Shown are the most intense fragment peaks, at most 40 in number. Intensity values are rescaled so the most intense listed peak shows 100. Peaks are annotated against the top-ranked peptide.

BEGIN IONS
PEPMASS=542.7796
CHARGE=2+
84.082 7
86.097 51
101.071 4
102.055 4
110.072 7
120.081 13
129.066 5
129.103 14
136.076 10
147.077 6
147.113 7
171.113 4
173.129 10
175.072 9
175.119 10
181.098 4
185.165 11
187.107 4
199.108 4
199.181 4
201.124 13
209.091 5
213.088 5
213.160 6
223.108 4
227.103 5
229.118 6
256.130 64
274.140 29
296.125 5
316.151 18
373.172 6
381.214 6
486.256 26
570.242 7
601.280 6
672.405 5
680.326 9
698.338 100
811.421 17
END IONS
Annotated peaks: y1 at 147.113 | y3 at 373.172 | y4 at 486.256 | y5 at 601.280 | y6 at 698.338 | y7 at 811.421 | b2 at 175.072 | b3 at 274.140 | y1-H2O at 129.103 | y6-H2O at 680.326 | b3-H2O at 256.130 | a2 at 147.077 | internal VI-CO at 185.165 | internal SV at 187.107 | internal DL-CO at 201.124 | internal PD at 213.088 | internal VI at 213.160 | internal DL at 229.118 | imm(K-NH3) at 84.082 | imm(L/I) at 86.097 | imm(E) at 102.055
First choice: SSVIPDLN[Ammonia-loss]EK [70%]

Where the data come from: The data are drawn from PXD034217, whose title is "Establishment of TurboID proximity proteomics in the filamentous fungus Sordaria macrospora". The sample is from Sordaria macrospora. The sample: material: mycelium; medium: Sordaria Westergaard's medium with 50 nM biotin and 40 mg/L arginine; time: 4 days growth; treatment: biotin boost 10 µM, 30 min; extract: biotin affinity purification (Strep-Tactin). Digestion enzyme: trypsin. Instrument of acquisition: Q Exactive HF. The software merged each recognised isotope cluster into one peak at charge 1.